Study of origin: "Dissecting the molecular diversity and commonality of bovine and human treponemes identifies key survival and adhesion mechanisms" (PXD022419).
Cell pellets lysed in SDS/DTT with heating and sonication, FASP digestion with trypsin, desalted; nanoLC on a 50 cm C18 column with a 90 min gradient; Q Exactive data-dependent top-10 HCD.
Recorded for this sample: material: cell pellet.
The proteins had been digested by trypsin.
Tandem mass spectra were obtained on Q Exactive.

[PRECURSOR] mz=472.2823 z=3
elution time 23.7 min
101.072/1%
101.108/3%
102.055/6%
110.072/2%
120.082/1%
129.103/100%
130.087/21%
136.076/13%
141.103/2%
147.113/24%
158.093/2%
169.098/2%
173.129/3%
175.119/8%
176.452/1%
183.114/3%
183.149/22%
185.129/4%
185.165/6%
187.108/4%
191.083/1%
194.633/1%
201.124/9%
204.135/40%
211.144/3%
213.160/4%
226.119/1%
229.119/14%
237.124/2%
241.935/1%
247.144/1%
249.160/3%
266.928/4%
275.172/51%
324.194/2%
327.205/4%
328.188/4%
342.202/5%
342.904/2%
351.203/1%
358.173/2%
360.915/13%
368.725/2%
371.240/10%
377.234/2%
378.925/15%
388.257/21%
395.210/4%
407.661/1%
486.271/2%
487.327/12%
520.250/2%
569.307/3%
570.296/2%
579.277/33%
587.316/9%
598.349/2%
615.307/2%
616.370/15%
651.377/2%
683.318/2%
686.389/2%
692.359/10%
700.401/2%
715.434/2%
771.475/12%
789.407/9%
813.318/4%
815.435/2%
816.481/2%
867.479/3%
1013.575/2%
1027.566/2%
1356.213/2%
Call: IKKNDTVEVIAGK - secure
PTMs: none; Theoretical neutral mass: 1413.8191 Da; Mass error: +4.2 ppm; Matched intensity: 56%; Backbone bonds with an ion: 9 of 12; Measured neutral mass: 1413.825 Da; Residues whose order the peaks leave open: K2-D5
Fragment matches:
147.113	y1
204.135	y2
275.172	y3
388.257	y4
194.633	y4++
487.327	y5
616.370	y6
715.434	y7
816.481	y8
651.377	y12++
700.401	b6
129.103	y1-H2O
130.087	y1-NH3
187.108	y2-NH3
324.194	internal EVI-H2O
328.188	internal VEV
342.202	internal EVI
358.173	internal KND
371.240	internal KKN
486.271	internal KKND
101.108	Imm-K
102.055	Imm-E